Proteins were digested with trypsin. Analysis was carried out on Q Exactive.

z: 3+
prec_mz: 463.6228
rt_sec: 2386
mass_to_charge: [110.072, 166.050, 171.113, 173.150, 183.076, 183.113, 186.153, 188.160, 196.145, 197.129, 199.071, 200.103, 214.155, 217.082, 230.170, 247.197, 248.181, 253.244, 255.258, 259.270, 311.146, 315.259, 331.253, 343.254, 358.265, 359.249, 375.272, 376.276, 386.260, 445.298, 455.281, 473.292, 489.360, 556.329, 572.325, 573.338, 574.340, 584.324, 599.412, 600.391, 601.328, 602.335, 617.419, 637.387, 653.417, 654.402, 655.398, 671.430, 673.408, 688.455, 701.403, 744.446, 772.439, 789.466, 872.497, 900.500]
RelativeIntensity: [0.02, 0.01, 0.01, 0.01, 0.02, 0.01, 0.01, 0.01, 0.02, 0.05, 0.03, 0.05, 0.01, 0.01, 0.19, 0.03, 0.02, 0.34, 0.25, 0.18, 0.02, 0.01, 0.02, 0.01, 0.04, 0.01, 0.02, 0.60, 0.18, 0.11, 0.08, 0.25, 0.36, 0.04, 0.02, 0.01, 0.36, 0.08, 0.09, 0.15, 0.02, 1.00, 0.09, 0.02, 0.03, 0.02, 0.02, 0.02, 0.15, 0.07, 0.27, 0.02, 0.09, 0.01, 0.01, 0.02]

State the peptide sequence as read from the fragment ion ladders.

Neutral mass 1387.847 Da (precursor m/z 463.6228, 3+).

y ions: C-terminus first, starting mass water plus a proton (19.018):
y1 376.276: +357.258 = K(+229.16)
y2 489.360: +113.084 = L/I
y3 617.419: +128.059 = Q
y4 688.455: +71.036 = A
MH+ exceeds the last y ion by 700.40, corresponding to residues left unassigned

The b ions, taken from the N-terminus, build up from a proton (1.007):
b2 473.292: +472.285 = maybe D + K(+229.16); order not shown
b3 602.335: +129.043 = E
b4 701.403: +99.068 = V
b5 772.439: +71.036 = A
b6 900.500: +128.061 = Q
Whole peptide (MH+, less water) minus the last b ion: 470.34 = maybe K(+229.16) + L/I; order not shown

These steps get as far as (472.285 Da)EVAQLK(+229.16), leaving the gaps open. I and L are not distinguished.

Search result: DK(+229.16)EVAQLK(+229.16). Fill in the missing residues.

DK(+229.16) accounts for the 472.285 gap (calc. 472.285).
Peptide mass: 1387.844 Da (calculated).

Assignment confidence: almost certain
Labelled peaks:
171.113 → VA internal
200.103 → AQ internal
230.170 → whole tag
358.265 → y1-H2O+
359.249 → y1-NH3+
376.276 → y1+
445.298 → a2+
455.281 → b2-H2O+
473.292 → b2+
489.360 → y2+
574.340 → a3+
584.324 → b3-H2O+
599.412 → y3-H2O+
600.391 → y3-NH3+
602.335 → b3+
617.419 → y3+
671.430 → y4-NH3+
673.408 → a4+
688.455 → y4+
701.403 → b4+
744.446 → a5+
772.439 → b5+
900.500 → b6+